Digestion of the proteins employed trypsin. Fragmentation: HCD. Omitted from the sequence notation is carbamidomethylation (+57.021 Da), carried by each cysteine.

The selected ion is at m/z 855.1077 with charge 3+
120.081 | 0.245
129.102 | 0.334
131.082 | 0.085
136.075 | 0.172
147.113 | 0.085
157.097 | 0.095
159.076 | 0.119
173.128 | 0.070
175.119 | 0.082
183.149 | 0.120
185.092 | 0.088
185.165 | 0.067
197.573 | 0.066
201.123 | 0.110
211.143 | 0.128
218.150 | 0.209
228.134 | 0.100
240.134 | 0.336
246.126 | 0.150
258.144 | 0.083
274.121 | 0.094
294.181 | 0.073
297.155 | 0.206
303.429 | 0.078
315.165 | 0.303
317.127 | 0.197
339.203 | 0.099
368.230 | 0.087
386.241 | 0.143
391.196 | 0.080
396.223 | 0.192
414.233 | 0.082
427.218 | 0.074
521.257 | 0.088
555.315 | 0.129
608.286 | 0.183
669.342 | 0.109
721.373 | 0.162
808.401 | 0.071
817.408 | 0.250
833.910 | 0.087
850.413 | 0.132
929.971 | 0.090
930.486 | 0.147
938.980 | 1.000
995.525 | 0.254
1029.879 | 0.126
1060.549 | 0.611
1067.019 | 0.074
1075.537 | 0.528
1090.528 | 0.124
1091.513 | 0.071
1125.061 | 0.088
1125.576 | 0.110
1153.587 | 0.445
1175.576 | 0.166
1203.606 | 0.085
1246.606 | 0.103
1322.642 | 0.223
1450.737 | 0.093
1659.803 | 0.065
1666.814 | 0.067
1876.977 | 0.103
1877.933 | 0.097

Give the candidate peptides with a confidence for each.
GTVGVCLPLSEKFDPLELSSTDAK
Chance of being right: 99%

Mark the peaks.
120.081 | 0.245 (immonium F)
129.102 | 0.334 (y1-H2O)
131.082 | 0.085 (a2)
136.075 | 0.172 (?)
147.113 | 0.085 (y1)
157.097 | 0.095 (VG internal)
159.076 | 0.119 (b2)
173.128 | 0.070 (?)
175.119 | 0.082 (?)
183.149 | 0.120 (LP-CO internal)
185.092 | 0.088 (?)
185.165 | 0.067 (?)
197.573 | 0.066 (?)
201.123 | 0.110 (y2-NH3)
211.143 | 0.128 (LP internal)
218.150 | 0.209 (y2)
228.134 | 0.100 (?)
240.134 | 0.336 (b3-H2O)
246.126 | 0.150 (CL-CO internal)
258.144 | 0.083 (b3)
274.121 | 0.094 (CL internal)
294.181 | 0.073 (?)
297.155 | 0.206 (b4-H2O)
303.429 | 0.078 (?)
315.165 | 0.303 (b4)
317.127 | 0.197 (GVC internal)
339.203 | 0.099 (?)
368.230 | 0.087 (?)
386.241 | 0.143 (a5)
391.196 | 0.080 (KFD internal)
396.223 | 0.192 (b5-H2O)
414.233 | 0.082 (b5)
427.218 | 0.074 (PLSE internal)
521.257 | 0.088 (y5)
555.315 | 0.129 (PLSEK internal)
608.286 | 0.183 (y6)
669.342 | 0.109 (b7-H2O)
721.373 | 0.162 (y7)
808.401 | 0.071 (?)
817.408 | 0.250 (?)
833.910 | 0.087 (y15++)
850.413 | 0.132 (y8)
929.971 | 0.090 (y17-H2O++)
930.486 | 0.147 (?)
938.980 | 1.000 (y17++)
995.525 | 0.254 (y18++)
1029.879 | 0.126 (?)
1060.549 | 0.611 (y10)
1067.019 | 0.074 (y19-NH3++)
1075.537 | 0.528 (y19++)
1090.528 | 0.124 (?)
1091.513 | 0.071 (?)
1125.061 | 0.088 (y20++)
1125.576 | 0.110 (?)
1153.587 | 0.445 (y21++)
1175.576 | 0.166 (y11)
1203.606 | 0.085 (?)
1246.606 | 0.103 (?)
1322.642 | 0.223 (y12)
1450.737 | 0.093 (y13)
1659.803 | 0.065 (?)
1666.814 | 0.067 (y15)
1876.977 | 0.103 (?)
1877.933 | 0.097 (?)

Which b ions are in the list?
b2, b3, b4 and b5.

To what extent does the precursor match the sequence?
Theoretical m/z 855.1035; mass error +4.9 ppm.

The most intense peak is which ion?
m/z 938.980 is due to y17++, that is, the last 17 residues (PLSEKFDPLELSSTDAK), charge 2+.

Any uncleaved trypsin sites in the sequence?
1: after K12.